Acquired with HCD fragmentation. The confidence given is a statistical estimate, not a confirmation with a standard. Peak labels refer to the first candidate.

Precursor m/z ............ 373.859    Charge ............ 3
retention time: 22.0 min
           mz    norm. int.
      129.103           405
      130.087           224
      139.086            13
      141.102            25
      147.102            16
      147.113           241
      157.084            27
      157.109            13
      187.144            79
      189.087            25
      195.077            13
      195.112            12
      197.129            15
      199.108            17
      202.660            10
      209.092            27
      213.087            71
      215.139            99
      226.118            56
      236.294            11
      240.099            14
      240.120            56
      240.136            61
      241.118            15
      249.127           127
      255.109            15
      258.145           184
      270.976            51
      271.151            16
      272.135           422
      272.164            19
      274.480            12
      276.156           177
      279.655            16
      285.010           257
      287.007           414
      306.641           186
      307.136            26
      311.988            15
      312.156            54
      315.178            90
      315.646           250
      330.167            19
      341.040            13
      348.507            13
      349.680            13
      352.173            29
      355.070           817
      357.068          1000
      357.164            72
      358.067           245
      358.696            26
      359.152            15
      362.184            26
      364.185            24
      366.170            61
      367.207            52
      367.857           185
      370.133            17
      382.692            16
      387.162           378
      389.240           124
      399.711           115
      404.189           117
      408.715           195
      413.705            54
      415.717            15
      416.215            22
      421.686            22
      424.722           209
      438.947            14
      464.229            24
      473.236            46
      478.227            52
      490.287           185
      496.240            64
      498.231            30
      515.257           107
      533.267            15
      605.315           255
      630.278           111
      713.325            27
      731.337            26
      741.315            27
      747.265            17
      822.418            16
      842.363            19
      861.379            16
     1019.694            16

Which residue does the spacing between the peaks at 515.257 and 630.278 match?
Gap of 115.021 observed, consistent with residue mass 115.027 for aspartate (D).

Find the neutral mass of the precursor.
1118.555 Da. Working: subtract the proton mass 1.00728 from the m/z, then multiply by 3.

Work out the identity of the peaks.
[(147.113, "y(1) +K"), (276.156, "y(2) +E"), (389.240, "y(3) +I"), (490.287, "y(4) +T"), (605.315, "y(5) +D"), (367.207, "y(6)++ +K"), (424.722, "y(7)++ +D"), (272.135, "b(2) +RD"), (387.162, "b(3) +D"), (515.257, "b(4) +K"), (630.278, "b(5) +D"), (315.646, "b(5)++"), (731.337, "b(6) +T"), (366.170, "b(6)++"), (129.103, "y(1)-H2O"), (130.087, "y(1)-NH3"), (258.145, "y(2)-H2O"), (358.696, "y(6)-NH3++"), (415.717, "y(7)-H2O++"), (255.109, "b(2)-NH3"), (370.133, "b(3)-NH3"), (498.231, "b(4)-NH3"), (249.127, "b(4)-H2O++"), (306.641, "b(5)-H2O++"), (307.136, "b(5)-NH3++"), (713.325, "b(6)-H2O"), (357.164, "b(6)-H2O++"), (413.705, "b(7)-H2O++"), (478.227, "b(8)-H2O++"), (367.857, "p-H2O+++"), (187.144, "TI-CO internal"), (197.129, "TI-H2O internal"), (215.139, "TI internal"), (312.156, "DTI-H2O internal"), (330.167, "DTI internal")]

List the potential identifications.
1. RDDKDTIEK (confident)

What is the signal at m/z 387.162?
The ion b(3) gives the peak at m/z 387.162; it corresponds to the first 3 residues (RDD), charge 1+.

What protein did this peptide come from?
Ras-related C3 botulinum toxin substrate 1 (RAC1, P63000), residues 120 to 128; number of other genes with the same peptide: 1.

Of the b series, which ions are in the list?
b2, b3, b4, b5 and b6.